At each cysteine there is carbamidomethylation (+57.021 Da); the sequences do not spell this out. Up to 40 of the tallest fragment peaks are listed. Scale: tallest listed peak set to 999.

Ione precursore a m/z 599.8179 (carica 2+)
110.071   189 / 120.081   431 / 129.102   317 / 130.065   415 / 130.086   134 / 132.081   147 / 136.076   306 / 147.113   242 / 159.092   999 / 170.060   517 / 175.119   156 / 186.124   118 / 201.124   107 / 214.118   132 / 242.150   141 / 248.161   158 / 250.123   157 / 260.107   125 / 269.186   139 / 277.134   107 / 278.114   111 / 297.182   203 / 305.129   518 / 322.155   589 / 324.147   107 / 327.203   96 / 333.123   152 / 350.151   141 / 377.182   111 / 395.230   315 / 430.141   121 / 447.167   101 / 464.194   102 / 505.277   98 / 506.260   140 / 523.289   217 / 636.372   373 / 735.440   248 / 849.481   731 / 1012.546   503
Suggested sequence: WYNVLQFTK [secure, 99%]
Molecular formula: C59H83N13O14
Matched intensity: 68%
Backbone bonds with an ion: 8 of 8
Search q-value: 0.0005
Observed mass: 1197.621 Da
Order not shown by the fragments: none
Identified fragments:
120.08 → imm(F)
129.10 → y1-H2O
130.09 → y1-NH3
136.08 → imm(Y)
147.11 → y1
159.09 → imm(W)
186.12 → int NV-CO
214.12 → int NV
242.15 → int LQ
248.16 → y2
278.11 → int YN
322.16 → a2
327.20 → int NVL
350.15 → b2
377.18 → int YNV
395.23 → y3
447.17 → b3-NH3
464.19 → b3
505.28 → y4-H2O
506.26 → y4-NH3
523.29 → y4
636.37 → y5
735.44 → y6
849.48 → y7
1012.55 → y8

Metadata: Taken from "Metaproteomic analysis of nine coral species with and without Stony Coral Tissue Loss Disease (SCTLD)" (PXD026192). Sample details: organism: Meandrina meandrites; material: coral nubbin (tissue with skeleton). Proteolysis was carried out with trypsin. Measurements were performed with Orbitrap Fusion Lumos as the instrument.